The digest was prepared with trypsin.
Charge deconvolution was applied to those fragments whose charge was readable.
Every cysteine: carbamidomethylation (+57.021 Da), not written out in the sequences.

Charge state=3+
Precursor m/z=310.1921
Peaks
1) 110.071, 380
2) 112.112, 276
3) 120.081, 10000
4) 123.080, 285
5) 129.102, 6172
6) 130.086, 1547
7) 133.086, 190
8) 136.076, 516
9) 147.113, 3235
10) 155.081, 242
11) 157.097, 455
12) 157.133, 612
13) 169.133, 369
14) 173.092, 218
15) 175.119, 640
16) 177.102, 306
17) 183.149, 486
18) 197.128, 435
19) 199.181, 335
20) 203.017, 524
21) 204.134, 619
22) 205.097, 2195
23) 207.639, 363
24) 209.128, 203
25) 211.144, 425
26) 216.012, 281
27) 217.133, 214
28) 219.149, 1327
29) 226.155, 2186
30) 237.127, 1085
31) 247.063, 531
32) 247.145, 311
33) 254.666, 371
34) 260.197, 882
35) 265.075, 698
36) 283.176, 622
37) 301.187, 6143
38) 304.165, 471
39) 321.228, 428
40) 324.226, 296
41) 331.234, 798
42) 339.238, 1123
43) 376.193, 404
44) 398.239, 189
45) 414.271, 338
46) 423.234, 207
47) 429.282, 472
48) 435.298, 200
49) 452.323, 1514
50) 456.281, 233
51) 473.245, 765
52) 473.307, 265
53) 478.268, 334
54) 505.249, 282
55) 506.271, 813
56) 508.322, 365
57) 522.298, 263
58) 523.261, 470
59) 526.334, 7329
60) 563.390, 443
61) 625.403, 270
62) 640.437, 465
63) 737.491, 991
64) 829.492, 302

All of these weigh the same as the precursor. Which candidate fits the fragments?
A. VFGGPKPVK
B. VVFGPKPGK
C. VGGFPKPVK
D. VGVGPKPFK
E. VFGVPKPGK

It is E, VFGVPKPGK.

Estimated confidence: 0.99
Peaks accounted for: 120.081 [imm. F]; 129.102 [y_1-H2O]; 130.086 [y_1-NH3]; 147.113 [y_1]; 155.081 [internal-PG]; 157.097 [internal-GV]; 169.133 [internal-VP-CO]; 177.102 [internal-FG-CO]; 197.128 [internal-VP]; 204.134 [y_2]; 205.097 [internal-FG]; 219.149 [a_2]; 226.155 [internal-PK]; 247.145 [b_2]; 283.176 [y_3-H2O]; 301.187 [y_3]; 304.165 [b_3]; 429.282 [y_4]; 526.334 [y_5]; 625.403 [y_6]; 829.492 [y_8]